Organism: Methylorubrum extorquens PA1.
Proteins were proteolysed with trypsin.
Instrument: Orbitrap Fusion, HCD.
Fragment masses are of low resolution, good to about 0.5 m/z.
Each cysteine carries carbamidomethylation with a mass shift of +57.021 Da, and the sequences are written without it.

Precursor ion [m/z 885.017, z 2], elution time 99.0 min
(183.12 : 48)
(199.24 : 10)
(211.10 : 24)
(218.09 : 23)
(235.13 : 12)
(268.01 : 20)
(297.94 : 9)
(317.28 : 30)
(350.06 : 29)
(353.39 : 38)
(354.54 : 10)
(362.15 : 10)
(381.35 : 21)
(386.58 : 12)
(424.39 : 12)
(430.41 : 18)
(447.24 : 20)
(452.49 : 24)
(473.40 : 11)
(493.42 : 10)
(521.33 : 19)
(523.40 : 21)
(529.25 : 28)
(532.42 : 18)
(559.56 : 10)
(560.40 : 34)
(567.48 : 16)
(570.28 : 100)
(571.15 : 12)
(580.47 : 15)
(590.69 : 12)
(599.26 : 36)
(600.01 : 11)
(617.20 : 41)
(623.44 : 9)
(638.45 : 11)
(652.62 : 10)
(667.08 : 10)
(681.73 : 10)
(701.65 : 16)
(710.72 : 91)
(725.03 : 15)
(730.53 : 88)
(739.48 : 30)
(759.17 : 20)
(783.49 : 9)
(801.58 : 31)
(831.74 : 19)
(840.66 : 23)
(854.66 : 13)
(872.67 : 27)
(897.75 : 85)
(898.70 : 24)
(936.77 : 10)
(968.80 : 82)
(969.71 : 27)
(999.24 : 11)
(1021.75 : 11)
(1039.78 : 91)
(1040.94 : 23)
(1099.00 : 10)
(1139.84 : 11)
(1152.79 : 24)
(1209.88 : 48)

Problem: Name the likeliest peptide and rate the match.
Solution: SFDPIGLAAGTPIVIVAK
Confidence in the match: very strong

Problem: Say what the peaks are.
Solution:
| m/z | ion |
|---|---|
| 710.72 | y15²⁺ |
| 1039.78 | y11 |
| 730.53 | b7 |
| 897.75 | y9 |
| 968.80 | y10 |
| 1209.88 | y13 |
| 617.20 | b6 |
| 599.26 | b6-H2O |
| 560.40 | b5 |
| 801.58 | b8 |
| 317.28 | y3 |
| 739.48 | y7 |
| 350.06 | b3 |
| 529.25 | y5 |
| 969.71 | y10 M+1 |
| 872.67 | b9 |
| 898.70 | y9 M+1 |
| 1152.79 | y12 |
| 840.66 | y8 |
| 218.09 | y2 |
| 1040.94 | y11 M+1 |
| 447.24 | b4 |
| 532.42 | a5 |
| 430.41 | y4 |
| 854.66 | b9-H2O |
| 235.13 | b2 |
| 1021.75 | y11-H2O |
| 783.49 | b8-H2O |

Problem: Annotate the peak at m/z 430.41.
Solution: For m/z 430.41, the assignment is y4: the last 4 residues (IVAK), charge 1+.

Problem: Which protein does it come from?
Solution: Tripartite tricarboxylate transporter substrate binding protein BugD (TK0001_4763, A0A2N9AVN6), residues 114 to 131 (shared; other genes: 2).

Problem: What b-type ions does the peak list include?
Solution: b2, b3, b4, b5, b6, b7, b8 and b9.